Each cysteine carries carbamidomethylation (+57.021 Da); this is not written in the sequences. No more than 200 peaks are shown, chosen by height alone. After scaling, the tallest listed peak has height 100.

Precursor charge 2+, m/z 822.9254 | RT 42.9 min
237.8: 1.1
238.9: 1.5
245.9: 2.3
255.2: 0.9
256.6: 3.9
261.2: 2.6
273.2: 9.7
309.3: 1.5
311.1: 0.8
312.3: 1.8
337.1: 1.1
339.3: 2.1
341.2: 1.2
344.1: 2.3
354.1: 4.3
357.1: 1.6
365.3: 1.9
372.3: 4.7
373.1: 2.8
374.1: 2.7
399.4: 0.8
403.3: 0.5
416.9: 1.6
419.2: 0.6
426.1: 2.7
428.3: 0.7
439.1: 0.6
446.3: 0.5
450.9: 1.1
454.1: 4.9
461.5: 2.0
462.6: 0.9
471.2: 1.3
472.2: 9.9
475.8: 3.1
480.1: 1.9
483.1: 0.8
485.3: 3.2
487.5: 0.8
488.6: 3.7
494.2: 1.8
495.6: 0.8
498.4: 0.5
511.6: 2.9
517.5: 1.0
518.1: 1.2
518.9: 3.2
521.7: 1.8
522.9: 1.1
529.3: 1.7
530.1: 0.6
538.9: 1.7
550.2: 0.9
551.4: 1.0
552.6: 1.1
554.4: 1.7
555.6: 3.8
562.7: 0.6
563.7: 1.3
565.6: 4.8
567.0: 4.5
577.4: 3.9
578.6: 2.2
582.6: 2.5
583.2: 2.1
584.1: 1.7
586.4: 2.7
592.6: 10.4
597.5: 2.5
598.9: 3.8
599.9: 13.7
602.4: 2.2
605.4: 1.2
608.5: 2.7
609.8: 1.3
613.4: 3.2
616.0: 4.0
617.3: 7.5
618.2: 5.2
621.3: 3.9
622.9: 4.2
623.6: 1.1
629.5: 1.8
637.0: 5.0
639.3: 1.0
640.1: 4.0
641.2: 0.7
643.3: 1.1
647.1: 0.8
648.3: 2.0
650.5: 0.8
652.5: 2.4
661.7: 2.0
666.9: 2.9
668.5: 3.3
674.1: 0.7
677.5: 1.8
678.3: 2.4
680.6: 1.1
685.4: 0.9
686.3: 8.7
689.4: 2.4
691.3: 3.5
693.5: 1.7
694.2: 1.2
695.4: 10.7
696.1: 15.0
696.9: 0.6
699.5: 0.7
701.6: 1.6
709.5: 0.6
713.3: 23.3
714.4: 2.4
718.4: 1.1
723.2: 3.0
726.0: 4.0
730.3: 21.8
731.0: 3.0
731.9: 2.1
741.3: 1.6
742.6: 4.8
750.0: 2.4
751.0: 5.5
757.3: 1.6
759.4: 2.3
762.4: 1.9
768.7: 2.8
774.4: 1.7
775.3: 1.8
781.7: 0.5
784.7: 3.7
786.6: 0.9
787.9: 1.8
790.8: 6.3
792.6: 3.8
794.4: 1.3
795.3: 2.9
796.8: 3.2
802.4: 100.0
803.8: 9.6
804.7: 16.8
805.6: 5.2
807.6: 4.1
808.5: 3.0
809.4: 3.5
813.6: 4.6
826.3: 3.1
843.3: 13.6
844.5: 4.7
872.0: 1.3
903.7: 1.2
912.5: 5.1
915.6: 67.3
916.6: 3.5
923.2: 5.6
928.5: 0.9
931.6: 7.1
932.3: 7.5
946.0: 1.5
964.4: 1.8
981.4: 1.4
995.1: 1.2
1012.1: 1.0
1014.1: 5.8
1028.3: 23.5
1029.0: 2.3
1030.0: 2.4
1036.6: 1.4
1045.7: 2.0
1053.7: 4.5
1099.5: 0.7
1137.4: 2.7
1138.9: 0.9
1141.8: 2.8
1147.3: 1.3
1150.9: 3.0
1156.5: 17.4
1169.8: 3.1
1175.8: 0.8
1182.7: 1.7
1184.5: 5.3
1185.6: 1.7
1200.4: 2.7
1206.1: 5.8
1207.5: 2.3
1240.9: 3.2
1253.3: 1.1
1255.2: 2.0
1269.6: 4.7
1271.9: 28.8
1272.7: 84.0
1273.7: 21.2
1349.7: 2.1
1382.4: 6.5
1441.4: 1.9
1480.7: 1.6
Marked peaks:
y3	261.2
y6	592.6
y8	802.4
y9	915.6
y12	1271.9
b6	617.3
b7	730.3
b8	843.3
b11	1184.5
b5-NH3	472.2
b7-NH3	713.3
b8-NH3	826.3
y11 or a11	1156.5
b7-NH3 M+1	714.4
b8 M+1	844.5
y9 M+1	916.6
b11 M+1	1185.6
Candidates:
- SGNDDQILPIMSLGGK, 90%
Chemical formula: C69H117N19O25S
Monoisotopic mass: 1643.8189 Da
Explained intensity: 35%
Cleavages seen: 7 of 15
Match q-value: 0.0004
Observed mass: 1643.836 Da
Cleavage: one end was not made by the enzyme

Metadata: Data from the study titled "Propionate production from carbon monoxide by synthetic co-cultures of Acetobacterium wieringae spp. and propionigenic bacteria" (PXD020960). The study covers Acetobacterium wieringae and Anaerotignum neopropionicum DSM 3847. Digestion of the proteins employed trypsin. The instrument was LTQ Orbitrap, and the fragmentation method was CID. MS2 resolution: low (0.5 m/z tolerance).